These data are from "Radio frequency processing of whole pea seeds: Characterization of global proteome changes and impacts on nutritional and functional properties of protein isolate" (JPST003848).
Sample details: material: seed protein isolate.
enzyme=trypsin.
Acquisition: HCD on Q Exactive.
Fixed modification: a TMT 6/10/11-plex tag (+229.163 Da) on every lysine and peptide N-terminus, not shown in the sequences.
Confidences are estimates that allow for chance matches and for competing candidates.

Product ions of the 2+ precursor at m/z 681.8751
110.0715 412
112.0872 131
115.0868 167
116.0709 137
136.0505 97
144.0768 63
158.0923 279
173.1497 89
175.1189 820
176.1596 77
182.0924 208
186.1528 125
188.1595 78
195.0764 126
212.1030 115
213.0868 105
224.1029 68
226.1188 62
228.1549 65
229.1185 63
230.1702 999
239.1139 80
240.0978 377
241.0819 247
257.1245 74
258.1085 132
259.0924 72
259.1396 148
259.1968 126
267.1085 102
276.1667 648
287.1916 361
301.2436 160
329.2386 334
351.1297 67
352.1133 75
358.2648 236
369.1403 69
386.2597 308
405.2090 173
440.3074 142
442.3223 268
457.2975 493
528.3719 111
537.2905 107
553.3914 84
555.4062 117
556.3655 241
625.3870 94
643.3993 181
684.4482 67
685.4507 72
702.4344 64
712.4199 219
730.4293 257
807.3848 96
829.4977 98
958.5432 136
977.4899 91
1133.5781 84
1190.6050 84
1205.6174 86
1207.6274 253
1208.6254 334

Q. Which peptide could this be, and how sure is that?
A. GVAVSSVEETR (prob. 0.99)

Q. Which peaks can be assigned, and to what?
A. tag ion (230.1702) | y1 (175.1189) | y2 (276.1667) | b3 (457.2975) | b1 (287.1916) | b2 (386.2597) | y1-NH3 (158.0923) | b6 (730.4293) | internal-EE-H2O (241.0819) | b4 (556.3655) | a2 (358.2648) | b6-H2O (712.4199) | b5 (643.3993) | y3 (405.2090) | y2-NH3 (259.1396) | b8 (958.5432) | immonium R-NH3 (112.0872) | a1 (259.1968) | a4 (528.3719) | b7 (829.4977) | y7 (807.3848) | b5-H2O (625.3870) | y9 (977.4899) | internal-EE (259.0924) | a6 (702.4344) | internal-VE (229.1185)